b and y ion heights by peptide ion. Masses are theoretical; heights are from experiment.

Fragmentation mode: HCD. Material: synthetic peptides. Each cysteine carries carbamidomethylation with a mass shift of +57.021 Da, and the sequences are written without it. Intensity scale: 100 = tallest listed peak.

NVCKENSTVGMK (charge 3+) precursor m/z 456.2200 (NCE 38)
147.11/90 = y(1) | 214.12/13 = b(2) | 278.15/29 = y(2) | 335.17/100 = y(3)
434.24/68 = y(4) | 497.26/16 = y(9)^2 | 535.29/19 = y(5) | 577.27/12 = y(10)^2
622.32/22 = y(6) | 736.37/23 = y(7) | 865.41/42 = y(8) | 993.50/4 = y(9)

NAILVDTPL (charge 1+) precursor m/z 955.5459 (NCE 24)
186.09/1 = b(2) | 229.15/7 = y(2) | 299.17/19 = b(3) | 330.20/4 = y(3)
412.26/34 = b(4) | 445.23/1 = y(4) | 511.32/36 = b(5) | 544.30/5 = y(5)
626.35/16 = b(6) | 657.38/9 = y(6) | 727.40/100 = b(7) | 770.47/2 = y(7)
824.45/2 = b(8) | 841.50/1 = y(8)

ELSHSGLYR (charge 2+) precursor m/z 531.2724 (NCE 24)
175.12/9 = y(1) | 243.13/18 = b(2) | 330.17/3 = b(3) | 338.18/6 = y(2)
366.69/37 = y(6)^2 | 410.21/100 = y(7)^2 | 451.27/2 = y(3) | 466.75/20 = y(8)^2
467.22/12 = b(4) | 508.29/27 = y(4) | 554.26/9 = b(5) | 595.32/55 = y(5)
611.28/1 = b(6) | 724.36/3 = b(7) | 732.38/17 = y(6) | 819.41/46 = y(7)
887.43/3 = b(8) | 932.49/1 = y(8)

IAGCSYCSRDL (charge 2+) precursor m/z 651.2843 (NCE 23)
185.13/40 = b(2) | 242.15/9 = b(3) | 247.13/3 = y(2) | 402.18/12 = b(4)
403.23/5 = y(3) | 489.21/2 = b(5) | 490.26/19 = y(4) | 528.22/6 = b(9)^2
530.71/14 = y(8)^2 | 559.22/33 = y(9)^2 | 585.74/20 = b(10)^2 | 594.74/28 = y(10)^2
650.29/34 = y(5) | 652.28/4 = b(6) | 812.31/3 = b(7) | 813.36/30 = y(6)
900.39/66 = y(7) | 1055.44/4 = b(9) | 1060.42/13 = y(8) | 1117.44/100 = y(9)
1188.48/34 = y(10)

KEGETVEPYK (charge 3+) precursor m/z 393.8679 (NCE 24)
147.11/51 = y(1) | 204.12/17 = y(3)^2 | 258.14/5 = b(2) | 273.13/3 = b(5)^2
310.18/36 = y(2) | 318.17/4 = y(5)^2 | 407.23/100 = y(3) | 444.21/17 = b(4)
536.27/54 = y(4) | 545.26/88 = b(5) | 635.34/5 = y(5) | 644.33/44 = b(6)
773.37/5 = b(7)

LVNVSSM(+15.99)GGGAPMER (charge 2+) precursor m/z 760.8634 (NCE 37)
175.12/44 = y(1) | 213.16/74 = b(2) | 304.16/8 = y(2) | 327.20/100 = b(3)
426.27/7 = b(4) | 435.20/4 = y(3) | 532.25/63 = y(4) | 603.29/9 = y(5)
660.31/20 = y(6) | 717.33/19 = y(7) | 774.36/81 = y(8) | 921.39/10 = y(9)
1008.42/22 = y(10) | 1095.46/46 = y(11) | 1194.52/7 = y(12) | 1308.57/8 = y(13)

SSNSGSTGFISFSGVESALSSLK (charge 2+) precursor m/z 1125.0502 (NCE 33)
147.11/10 = y(1) | 175.07/7 = b(2) | 347.23/14 = y(3) | 433.17/7 = b(5)
434.26/43 = y(4) | 547.34/21 = y(5) | 618.38/19 = y(6) | 705.41/28 = y(7)
825.34/15 = b(9) | 834.46/35 = y(8) | 933.53/8 = y(9) | 990.55/29 = y(10)
1077.58/45 = y(11) | 1224.65/35 = y(12) | 1311.68/100 = y(13) | 1424.76/41 = y(14)
1571.83/8 = y(15) | 1628.85/17 = y(16)